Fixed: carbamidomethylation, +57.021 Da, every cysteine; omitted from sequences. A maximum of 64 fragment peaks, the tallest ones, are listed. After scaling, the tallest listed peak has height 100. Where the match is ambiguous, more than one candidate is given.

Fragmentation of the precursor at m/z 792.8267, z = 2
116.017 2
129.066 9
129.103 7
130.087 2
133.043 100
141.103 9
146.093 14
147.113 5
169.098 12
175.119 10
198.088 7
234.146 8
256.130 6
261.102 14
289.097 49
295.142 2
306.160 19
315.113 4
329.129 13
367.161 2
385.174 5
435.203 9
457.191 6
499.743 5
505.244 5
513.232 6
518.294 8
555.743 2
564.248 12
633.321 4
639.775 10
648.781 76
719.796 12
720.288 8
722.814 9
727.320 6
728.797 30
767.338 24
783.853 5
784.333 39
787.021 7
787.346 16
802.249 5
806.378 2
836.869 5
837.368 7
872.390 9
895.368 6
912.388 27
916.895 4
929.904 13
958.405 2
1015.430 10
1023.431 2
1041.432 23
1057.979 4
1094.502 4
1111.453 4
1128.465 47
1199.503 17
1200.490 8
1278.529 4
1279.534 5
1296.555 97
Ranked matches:
1) GACPASEQGYEEMR | 99%
Mods: only the fixed ones; Formula: C63H97N19O25S2; Monoisotopic mass: 1583.6344 Da; Error: +2.8 ppm; Share of listed intensity explained: 75%; From protein: Receptor tyrosine-protein kinase erbB-3 (ERBB3, P21860); Protein's organism: Homo sapiens; Order taken from the database: G1-A2, G9-Y10
Peaks accounted for:
129.066 → b2
133.043 → imm(C(cam))
141.103 → internal PA-CO
169.098 → internal PA
175.119 → y1
256.130 → internal PAS
261.102 → a3
289.097 → b3
306.160 → y2
329.129 → internal ACP
385.174 → internal PASE
435.203 → y3
457.191 → b5
513.232 → internal PASEQ
564.248 → y4
639.775 → y11-H2O++
648.781 → y11++
719.796 → y12-H2O++
720.288 → y12-NH3++
728.797 → y12++
784.333 → y6
895.368 → y7-NH3
912.388 → y7
1023.431 → y8-H2O
1041.432 → y8
1128.465 → y9
1199.503 → y10
1279.534 → y11-NH3
1296.555 → y11

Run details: The sample is from Homo sapiens. Sample conditions: material: colorectal tissue, microdissected cells (FFPE); clinical group: adenoma. These are HCD spectra.